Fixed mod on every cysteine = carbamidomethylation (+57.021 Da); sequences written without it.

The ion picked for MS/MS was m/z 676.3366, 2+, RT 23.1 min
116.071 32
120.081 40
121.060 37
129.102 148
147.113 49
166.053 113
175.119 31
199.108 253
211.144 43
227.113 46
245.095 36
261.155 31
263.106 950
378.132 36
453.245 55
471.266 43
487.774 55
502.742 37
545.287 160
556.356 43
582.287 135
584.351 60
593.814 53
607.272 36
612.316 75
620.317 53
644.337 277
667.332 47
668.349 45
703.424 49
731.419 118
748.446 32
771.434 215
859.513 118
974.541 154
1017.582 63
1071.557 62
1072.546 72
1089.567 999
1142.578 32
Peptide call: SRVQLFKDDPM[Oxidation]
Confidence: 99%
Error: -1.1 ppm | Cleavages seen: 7 of 10 | Protein match: Deoxynucleoside triphosphate triphosphohydrolase SAMHD1 (SAMHD1, Q9Y3Z3) | Residues: 616-626 | Observed mass: 1350.659 Da | Order not shown by the fragments: S1-Q4
What each peak is: 120.08 is imm F | 166.05 is y1 | 199.11 is y2-CH4SO | 227.11 is b2-NH3 | 245.10 is y2-H2O | 263.11 is y2 | 378.13 is y3 | 471.27 is b4 | 487.77 is b8 2+ | 545.29 is b9 2+ | 556.36 is a5 | 584.35 is b5 | 593.81 is b10 2+ | 644.34 is precursor-CH4SO 2+ | 667.33 is precursor-H2O 2+ | 703.42 is a6 | 731.42 is b6 | 859.51 is b7 | 974.54 is b8 | 1071.56 is b9-H2O | 1072.55 is b9-NH3 | 1089.57 is b9

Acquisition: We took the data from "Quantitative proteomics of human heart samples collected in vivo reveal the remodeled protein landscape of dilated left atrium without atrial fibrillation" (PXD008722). The specimen is from Homo sapiens. The sample: material: right atrium biopsy; clinical group: mitral valve regurgitation; fraction: 9. The proteins had been digested by trypsin. Instrument: Q Exactive; fragmentation: HCD.